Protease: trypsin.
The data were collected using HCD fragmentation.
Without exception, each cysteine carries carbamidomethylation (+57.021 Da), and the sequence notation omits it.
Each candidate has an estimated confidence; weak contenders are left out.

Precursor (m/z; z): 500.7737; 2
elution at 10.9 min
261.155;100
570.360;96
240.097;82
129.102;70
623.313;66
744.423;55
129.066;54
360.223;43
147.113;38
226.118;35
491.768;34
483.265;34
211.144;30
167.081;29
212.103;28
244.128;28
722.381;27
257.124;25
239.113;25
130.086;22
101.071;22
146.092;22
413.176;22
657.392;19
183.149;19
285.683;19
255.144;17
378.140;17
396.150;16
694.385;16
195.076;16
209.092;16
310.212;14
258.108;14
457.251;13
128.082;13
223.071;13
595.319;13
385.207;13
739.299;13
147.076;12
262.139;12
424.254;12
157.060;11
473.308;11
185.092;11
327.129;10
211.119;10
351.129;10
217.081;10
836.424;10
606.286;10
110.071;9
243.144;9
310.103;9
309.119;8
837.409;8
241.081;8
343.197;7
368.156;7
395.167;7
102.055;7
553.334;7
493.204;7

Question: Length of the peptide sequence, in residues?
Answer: The peptide is 9 residues long.

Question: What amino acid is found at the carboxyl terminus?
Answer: That is lysine (K).

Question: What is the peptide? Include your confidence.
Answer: QQSSPLVNK, 0.99

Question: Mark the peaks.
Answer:
101.071 a1
129.102 y1-18
130.086 y1-17
147.113 y1
167.081 internal SP-18
183.149 internal PL-28
185.092 internal SP
211.144 internal PL
239.113 b2-18
240.097 b2-17
243.144 y2-18
244.128 y2-17
257.124 b2
261.155 y2
285.683 y5^2
310.212 internal PLV
327.129 b3-17
343.197 y3-17
360.223 y3
385.207 internal SSPL
413.176 b4-18
424.254 internal PLVN
473.308 y4
491.768 prec-18^2
553.334 y5-17
570.360 y5
623.313 b6-18
657.392 y6
722.381 b7-18
744.423 y7
836.424 b8-18
837.409 b8-17

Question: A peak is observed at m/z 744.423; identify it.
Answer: At m/z 744.423 the ion is y7, which denotes the last 7 residues (SSPLVNK), charge 1+.

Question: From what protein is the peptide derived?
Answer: G patch domain-containing protein 1 (GPATCH1, Q9BRR8), residues 712 to 720.

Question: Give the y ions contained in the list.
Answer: y1, y2, y3, y4, y5, y6 and y7.

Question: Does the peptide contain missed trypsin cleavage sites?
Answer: No missed cleavages.